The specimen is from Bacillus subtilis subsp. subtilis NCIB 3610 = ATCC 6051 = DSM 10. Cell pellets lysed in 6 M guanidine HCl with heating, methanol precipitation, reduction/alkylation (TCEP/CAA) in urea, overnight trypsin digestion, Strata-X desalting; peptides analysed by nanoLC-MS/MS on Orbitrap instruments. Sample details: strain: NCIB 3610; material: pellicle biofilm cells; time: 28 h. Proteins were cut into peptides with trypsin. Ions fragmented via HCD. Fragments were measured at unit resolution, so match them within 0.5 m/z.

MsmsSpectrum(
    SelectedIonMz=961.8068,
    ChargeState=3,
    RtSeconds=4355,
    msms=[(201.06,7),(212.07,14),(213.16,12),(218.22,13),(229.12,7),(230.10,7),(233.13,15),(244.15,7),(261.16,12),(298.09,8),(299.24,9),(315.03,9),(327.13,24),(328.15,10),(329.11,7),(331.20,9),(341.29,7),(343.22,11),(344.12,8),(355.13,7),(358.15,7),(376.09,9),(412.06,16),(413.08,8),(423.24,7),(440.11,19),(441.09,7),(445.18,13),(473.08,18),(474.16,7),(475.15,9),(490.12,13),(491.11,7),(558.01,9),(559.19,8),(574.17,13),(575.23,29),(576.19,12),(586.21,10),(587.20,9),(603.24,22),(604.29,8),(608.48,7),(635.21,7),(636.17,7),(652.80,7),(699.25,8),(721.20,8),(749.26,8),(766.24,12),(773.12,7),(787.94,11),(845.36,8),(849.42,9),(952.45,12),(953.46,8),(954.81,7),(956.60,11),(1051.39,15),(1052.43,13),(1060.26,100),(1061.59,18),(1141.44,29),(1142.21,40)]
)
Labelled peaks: 1141.44 -> y20(2+); 575.23 -> a5; 603.24 -> b5; 1061.59 -> y10; 473.08 -> b4-NH3; 233.13 -> a2; 445.18 -> y5; 490.12 -> b4; 218.22 -> y2; 261.16 -> b2; 766.24 -> b6; 586.21 -> b5-NH3; 376.09 -> b3; 331.20 -> y3; 749.26 -> b6-NH3; 604.29 -> b5 isotope; 201.06 -> y2-NH3; 474.16 -> b4-NH3 isotope; 423.24 -> y8(2+); 358.15 -> b3-H2O
Potential peptides: {"YPDNIYPNMETLEELTDRLMGGLAK": "secure, 99%"}
Mods: none | Elemental formula: C126H199N31O42S2 | Error: +5.4 ppm | Intensity explained: 33% | Bond coverage: 10 of 24 | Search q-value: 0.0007 | From protein: Uncharacterized phosphatase PhoE (phoE, O07617) | Location: 100-124 | Protein's organism: Bacillus subtilis | Neutral mass: 2882.399 Da | Residues whose order the peaks leave open: Y1-P2, P7-L15, T16-D17, R18-M20, A24-K25